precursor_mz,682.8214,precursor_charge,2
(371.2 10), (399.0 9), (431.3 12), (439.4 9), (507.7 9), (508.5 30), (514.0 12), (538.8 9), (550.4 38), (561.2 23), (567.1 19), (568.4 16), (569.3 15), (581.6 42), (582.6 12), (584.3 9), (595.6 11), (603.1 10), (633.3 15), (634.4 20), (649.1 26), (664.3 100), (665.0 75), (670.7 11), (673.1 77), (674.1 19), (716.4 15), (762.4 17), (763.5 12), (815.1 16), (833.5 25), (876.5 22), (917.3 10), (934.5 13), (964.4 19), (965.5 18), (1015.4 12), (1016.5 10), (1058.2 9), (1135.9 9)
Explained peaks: 431.3 (b4) | 550.4 (y4) | 603.1 (b6) | 716.4 (b7) | 762.4 (y6) | 833.5 (y7) | 934.5 (y8)
Hits: {"DVDTTAIVNEC(cam)K": "secure, 99%"}
Elemental formula: C55H93N15O23S
Calculated monoisotopic mass: 1363.6289 Da
Mass error: -0.5 ppm
Explained intensity: 15%
Cleavages seen: 5 of 11
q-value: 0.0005

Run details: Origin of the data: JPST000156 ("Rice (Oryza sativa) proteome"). Biological source: Oryza sativa. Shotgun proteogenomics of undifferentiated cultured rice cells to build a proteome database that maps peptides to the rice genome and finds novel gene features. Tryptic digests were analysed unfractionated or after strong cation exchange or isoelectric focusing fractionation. Experimental condition: material: undifferentiated cultured cells; extract: tryptic digest; fraction: SCX fraction 1. The peptides come from proteins digested with trypsin. The measurements were made on LTQ Orbitrap. The fragment scans are low resolution (about ±0.5 m/z).